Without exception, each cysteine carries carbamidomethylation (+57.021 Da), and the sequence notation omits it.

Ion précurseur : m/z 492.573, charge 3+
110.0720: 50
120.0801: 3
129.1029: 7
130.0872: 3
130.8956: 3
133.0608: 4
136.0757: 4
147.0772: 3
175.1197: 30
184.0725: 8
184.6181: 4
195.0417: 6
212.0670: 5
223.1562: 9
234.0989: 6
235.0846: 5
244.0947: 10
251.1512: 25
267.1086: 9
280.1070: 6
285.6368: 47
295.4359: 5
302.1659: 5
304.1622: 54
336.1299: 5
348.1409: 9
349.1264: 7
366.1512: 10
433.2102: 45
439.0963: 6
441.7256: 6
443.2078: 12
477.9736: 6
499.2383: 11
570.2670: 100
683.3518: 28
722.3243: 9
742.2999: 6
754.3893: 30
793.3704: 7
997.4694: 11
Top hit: NNHLN(deam)QAIHEER 0.90; else NNHLNQ(deam)AIHEER 0.10
These differ only in where the modification sits.
PTMs: deamidation on N5
Chemical formula: C60H94N22O22
Backbone bonds with an ion: 9 of 11
Protein match: RalA-binding protein 1 (RALBP1, Q15311)
Protein's organism: Homo sapiens
Neutral mass: 1474.697 Da
Fragment annotation (best match):
m/z 570.2670: y4
m/z 304.1622: y2
m/z 110.0720: immonium H
m/z 285.6368: y4^2+
m/z 433.2102: y3
m/z 754.3893: y6
m/z 175.1197: y1
m/z 683.3518: y5
m/z 251.1512: internal HL
m/z 499.2383: y8^2+
m/z 997.4694: y8
m/z 366.1512: b3
m/z 244.0947: internal N(deam)Q
m/z 267.1086: internal HE
m/z 223.1562: internal HL-28
m/z 348.1409: b3-18
m/z 722.3243: b6
m/z 349.1264: b3-17
m/z 793.3704: b7
m/z 441.7256: y7^2+
m/z 212.0670: b2-17

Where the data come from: Organism of origin: Homo sapiens. Protease used: trypsin. Fragmentation was carried out by HCD.